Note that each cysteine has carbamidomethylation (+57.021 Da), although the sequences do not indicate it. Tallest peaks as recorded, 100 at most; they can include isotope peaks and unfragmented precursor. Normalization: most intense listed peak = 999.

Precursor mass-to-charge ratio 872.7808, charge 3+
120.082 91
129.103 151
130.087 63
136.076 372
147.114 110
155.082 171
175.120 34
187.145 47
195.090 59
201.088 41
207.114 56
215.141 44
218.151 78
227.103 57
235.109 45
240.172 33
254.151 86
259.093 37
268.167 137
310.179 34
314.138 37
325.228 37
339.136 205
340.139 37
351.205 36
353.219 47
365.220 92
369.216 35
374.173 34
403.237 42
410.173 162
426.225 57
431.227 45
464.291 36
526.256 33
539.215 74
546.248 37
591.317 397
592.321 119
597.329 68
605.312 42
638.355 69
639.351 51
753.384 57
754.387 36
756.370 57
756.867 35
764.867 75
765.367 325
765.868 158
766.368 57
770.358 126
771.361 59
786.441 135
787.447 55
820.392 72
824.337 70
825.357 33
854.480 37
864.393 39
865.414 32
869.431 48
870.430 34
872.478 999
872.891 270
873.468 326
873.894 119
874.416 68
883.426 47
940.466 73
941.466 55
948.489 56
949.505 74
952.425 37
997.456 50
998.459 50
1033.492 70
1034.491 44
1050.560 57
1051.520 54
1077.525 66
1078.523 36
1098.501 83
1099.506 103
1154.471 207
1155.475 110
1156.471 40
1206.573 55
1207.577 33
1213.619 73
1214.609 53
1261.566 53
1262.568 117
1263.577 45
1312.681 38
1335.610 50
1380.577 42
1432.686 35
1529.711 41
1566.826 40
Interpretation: HGHVDYDKVPGVVYTYPEVASVGK
Assignment confidence: 99%
Monoisotopic mass: 2615.3020 Da
Bond coverage: 11 of 23
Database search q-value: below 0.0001
Residues whose order the peaks leave open: H1-G2, H3-D5, Y6-D7, P10-V12, P17-G23
Interpreted peaks:
- 147.114: y1
- 786.441: y8
- 949.505: y9
- 1050.560: y10
- 1213.619: y11
- 1312.681: y12
- 195.090: b2
- 546.248: b5
- 824.337: b7
- 952.425: b8
- 526.256: b9^2+
- 129.103: y1-H2O
- 130.087: y1-NH3
- 314.138: b3-H2O
- 1033.492: b9-H2O
- 254.151: int VPG
- 325.228: int KVP
- 353.219: int VPGV
- 136.076: imm Y
- 787.447: y8 isotope
- 1034.491: b9-H2O isotope

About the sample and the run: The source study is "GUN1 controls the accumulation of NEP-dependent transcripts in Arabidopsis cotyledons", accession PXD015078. This one is from Arabidopsis thaliana. Sample conditions: strain: Col-0; genotype: wild type; material: seedlings (cotyledons); treatment: lincomycin; time: 6 days after sowing; extract: soluble protein fraction. The digest was prepared with trypsin. Run on Q Exactive.